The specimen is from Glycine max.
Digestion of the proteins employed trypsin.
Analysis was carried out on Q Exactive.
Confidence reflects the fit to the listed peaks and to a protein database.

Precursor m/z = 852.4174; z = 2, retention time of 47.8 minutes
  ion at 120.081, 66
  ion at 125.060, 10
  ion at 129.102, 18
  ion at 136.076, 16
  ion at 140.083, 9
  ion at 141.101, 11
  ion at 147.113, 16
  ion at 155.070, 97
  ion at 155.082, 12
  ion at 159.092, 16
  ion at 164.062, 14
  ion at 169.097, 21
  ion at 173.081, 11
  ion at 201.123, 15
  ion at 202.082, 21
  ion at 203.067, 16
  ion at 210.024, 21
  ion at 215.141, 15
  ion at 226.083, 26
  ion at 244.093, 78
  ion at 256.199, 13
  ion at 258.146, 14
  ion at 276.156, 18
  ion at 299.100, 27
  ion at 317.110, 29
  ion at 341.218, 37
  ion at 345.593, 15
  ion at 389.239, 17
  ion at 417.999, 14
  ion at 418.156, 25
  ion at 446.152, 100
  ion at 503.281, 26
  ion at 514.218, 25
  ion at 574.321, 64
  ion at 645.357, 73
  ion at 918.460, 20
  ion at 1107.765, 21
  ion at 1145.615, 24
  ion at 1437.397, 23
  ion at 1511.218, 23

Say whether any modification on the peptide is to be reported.
No, nothing to report.

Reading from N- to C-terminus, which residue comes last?
Lysine (K)

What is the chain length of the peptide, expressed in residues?
15 residues.

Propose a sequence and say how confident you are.
DSNEILNSWAANLEK
ID confidence: confident

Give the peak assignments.
m/z 129.102: y1-H2O
m/z 147.113: y1
m/z 159.092: W immonium
m/z 202.082: int SN
m/z 203.067: b2
m/z 226.083: int NE-H2O
m/z 244.093: int NE
m/z 258.146: y2-H2O
m/z 276.156: y2
m/z 299.100: b3-H2O
m/z 317.110: b3
m/z 341.218: int ILN
m/z 389.239: y3
m/z 418.156: a4
m/z 446.152: b4
m/z 503.281: y4
m/z 574.321: y5
m/z 645.357: y6
m/z 918.460: y8
m/z 1145.615: y10